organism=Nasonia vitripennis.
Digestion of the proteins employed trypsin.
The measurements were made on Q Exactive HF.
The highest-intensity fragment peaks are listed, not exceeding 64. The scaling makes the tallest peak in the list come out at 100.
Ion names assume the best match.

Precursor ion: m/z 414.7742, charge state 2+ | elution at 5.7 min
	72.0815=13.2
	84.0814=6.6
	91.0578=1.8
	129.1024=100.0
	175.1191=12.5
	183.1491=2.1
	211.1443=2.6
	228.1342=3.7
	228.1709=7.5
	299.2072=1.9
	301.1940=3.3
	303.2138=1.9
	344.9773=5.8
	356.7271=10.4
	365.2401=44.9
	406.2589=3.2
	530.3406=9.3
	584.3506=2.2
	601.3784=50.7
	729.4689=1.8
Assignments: 72.0815 [immonium V], 84.0814 [immonium K-17], 175.1191 [y1], 211.1443 [b2-17], 228.1342 [internal NL], 228.1709 [b2], 299.2072 [b3], 301.1940 [y5(2+)], 303.2138 [y2], 356.7271 [y6-17(2+)], 365.2401 [y6(2+)], 406.2589 [precursor-17(2+)], 530.3406 [y4], 584.3506 [y5-17], 601.3784 [y5], 729.4689 [y6]
Best candidate: VKANLKR, 99%
Intensity explained: 62% | Bonds covered: 5 of 6 | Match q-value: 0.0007 | Protein match: Uncharacterized protein (A0A7M7G0T6) | Position in protein: 500-506 | Species: Nasonia vitripennis | Precursor neutral mass: 827.534 Da | Residues whose order the peaks leave open: N4-L5